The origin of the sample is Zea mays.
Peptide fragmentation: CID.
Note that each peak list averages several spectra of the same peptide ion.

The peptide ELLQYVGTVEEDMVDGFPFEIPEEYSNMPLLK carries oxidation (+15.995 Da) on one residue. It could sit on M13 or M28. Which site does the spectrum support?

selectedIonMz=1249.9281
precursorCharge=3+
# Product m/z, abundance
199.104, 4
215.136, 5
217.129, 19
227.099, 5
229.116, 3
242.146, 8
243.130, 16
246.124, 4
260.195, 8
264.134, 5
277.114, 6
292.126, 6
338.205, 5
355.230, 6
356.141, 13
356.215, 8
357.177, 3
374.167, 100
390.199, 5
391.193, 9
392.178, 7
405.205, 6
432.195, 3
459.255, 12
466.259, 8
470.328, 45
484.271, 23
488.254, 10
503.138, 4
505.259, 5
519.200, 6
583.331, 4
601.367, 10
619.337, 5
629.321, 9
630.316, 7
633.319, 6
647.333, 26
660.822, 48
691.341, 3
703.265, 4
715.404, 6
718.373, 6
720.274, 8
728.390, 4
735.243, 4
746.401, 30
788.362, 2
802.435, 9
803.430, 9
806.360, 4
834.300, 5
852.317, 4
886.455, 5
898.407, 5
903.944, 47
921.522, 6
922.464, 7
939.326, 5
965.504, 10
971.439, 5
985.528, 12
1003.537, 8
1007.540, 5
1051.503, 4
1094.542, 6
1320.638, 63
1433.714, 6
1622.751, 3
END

The observation of y11++ at 660.822, y15++ at 903.944 and y11 at 1320.638 is consistent with M13 and inconsistent with M28. Answer: M13 (ELLQYVGTVEEDM(ox)VDGFPFEIPEEYSNMPLLK).

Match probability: 0.99
Matched peaks: 260.195: y2, 470.328: y4, 601.367: y5, 715.404: y6, 802.435: y7, 965.504: y8, 1094.542: y9, 1320.638: y11, 660.822: y11++, 1433.714: y12, 903.944: y15++, 243.130: b2, 356.215: b3, 484.271: b4, 647.333: b5, 746.401: b6, 803.430: b7, 1003.537: b9, 1622.751: b14, 338.205: b3-H2O, 466.259: b4-H2O, 629.321: b5-H2O, 630.316: b5-NH3, 728.390: b6-H2O, 886.455: b8-H2O, 985.528: b9-H2O, 215.136: a2, 619.337: a5, 199.104: int(PE-CO), 227.099: int(PE), 229.116: int(VE), 242.146: int(LQ), 264.134: int(QY-CO), 277.114: int(FE), 292.126: int(QY), 355.230: int(LLQ), 356.141: int(PEE), 374.167: int(PFE), 390.199: int(FEI), 391.193: int(QYV), 405.205: int(LQY), 519.200: int(PEEY), 720.274: int(PEEYSN)